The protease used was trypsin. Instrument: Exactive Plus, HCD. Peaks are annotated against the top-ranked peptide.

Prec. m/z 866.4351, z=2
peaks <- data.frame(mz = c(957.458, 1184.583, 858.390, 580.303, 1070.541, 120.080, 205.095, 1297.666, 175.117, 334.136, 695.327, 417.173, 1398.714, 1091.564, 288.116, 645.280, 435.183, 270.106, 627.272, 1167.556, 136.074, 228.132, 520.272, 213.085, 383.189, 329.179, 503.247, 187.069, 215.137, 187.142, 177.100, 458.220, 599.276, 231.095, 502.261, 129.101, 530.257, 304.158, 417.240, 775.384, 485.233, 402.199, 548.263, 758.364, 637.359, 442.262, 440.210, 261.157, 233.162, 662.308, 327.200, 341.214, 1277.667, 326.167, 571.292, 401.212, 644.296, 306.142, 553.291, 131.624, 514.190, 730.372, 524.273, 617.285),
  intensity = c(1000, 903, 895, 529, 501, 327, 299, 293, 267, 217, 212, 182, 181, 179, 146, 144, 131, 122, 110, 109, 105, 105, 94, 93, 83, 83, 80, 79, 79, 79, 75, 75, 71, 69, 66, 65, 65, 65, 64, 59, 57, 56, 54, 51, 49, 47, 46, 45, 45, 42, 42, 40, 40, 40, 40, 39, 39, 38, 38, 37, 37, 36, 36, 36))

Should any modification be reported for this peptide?
No.

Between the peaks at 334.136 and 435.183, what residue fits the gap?
Taking the difference yields 101.047, in agreement with threonine (T), residue mass 101.048.

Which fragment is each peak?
{"120.080": "Imm-F", "136.074": "Imm-Y", "175.117": "y1+", "177.100": "a2+", "187.069": "internal GE", "187.142": "internal TL-CO", "205.095": "b2+", "213.085": "internal ET-H2O", "215.137": "internal TL", "228.132": "internal LN", "231.095": "internal ET", "270.106": "internal GET-H2O", "288.116": "internal GET", "304.158": "y2+", "306.142": "a3+", "327.200": "internal NLV", "329.179": "internal TLN", "334.136": "b3+", "341.214": "internal LNL", "417.173": "b4-H2O+", "417.240": "y3+", "435.183": "b4+", "442.262": "internal TLNL", "458.220": "internal ETLN", "520.272": "a5+", "530.257": "b5-H2O+", "548.263": "b5+", "580.303": "y4+", "644.296": "b6-H2O+", "645.280": "b6-NH3+", "662.308": "b6+", "695.327": "y5+", "758.364": "b7-NH3+", "775.384": "b7+", "858.390": "y6+", "957.458": "y7+", "1070.541": "y8+", "1167.556": "y9-NH3+", "1184.583": "y9+", "1297.666": "y10+", "1398.714": "y11+"}

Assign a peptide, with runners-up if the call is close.
FGETLNLVYDYLER - 0.99

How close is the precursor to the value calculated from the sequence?
The calculated m/z equals 866.4331; accordingly, the error equals +2.4 ppm.